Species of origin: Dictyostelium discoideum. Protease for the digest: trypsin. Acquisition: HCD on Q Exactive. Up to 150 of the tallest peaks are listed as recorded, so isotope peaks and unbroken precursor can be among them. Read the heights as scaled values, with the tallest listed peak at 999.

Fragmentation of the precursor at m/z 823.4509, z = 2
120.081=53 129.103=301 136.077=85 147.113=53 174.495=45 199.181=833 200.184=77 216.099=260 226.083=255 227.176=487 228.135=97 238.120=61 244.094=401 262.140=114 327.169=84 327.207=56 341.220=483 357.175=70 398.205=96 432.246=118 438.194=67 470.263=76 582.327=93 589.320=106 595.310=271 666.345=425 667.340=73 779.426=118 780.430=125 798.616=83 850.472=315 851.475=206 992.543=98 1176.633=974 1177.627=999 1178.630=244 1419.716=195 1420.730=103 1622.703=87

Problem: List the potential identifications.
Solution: IINEPSAAAIAYGLDK
Certainty: 0.99

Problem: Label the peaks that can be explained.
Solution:
| m/z | ion |
|---|---|
| 147.113 | y1 |
| 262.140 | y2 |
| 432.246 | y4 |
| 595.310 | y5 |
| 666.345 | y6 |
| 779.426 | y7 |
| 850.472 | y8 |
| 992.543 | y10 |
| 1176.633 | y12 |
| 1419.716 | y14 |
| 227.176 | b2 |
| 341.220 | b3 |
| 470.263 | b4 |
| 129.103 | y1-H2O |
| 199.181 | a2 |
| 216.099 | internal NE-CO |
| 226.083 | internal NE-H2O |
| 228.135 | internal IN |
| 244.094 | internal NE |
| 327.169 | internal PSAA |
| 357.175 | internal INE |
| 398.205 | internal PSAAA |
| 136.077 | imm(Y) |
| 200.184 | a2 isotope |
| 851.475 | y8 isotope |
| 1177.627 | y12 isotope |
| 1178.630 | y12 2nd isotope |
| 1420.730 | y14 isotope |

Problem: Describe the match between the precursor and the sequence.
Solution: With a calculated m/z of 823.4434, the error comes to +9.1 ppm.

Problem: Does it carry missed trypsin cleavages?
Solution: The peptide contains none.

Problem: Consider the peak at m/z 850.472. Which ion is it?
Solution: m/z 850.472 is due to y8, that is, the last 8 residues (AIAYGLDK), charge 1+.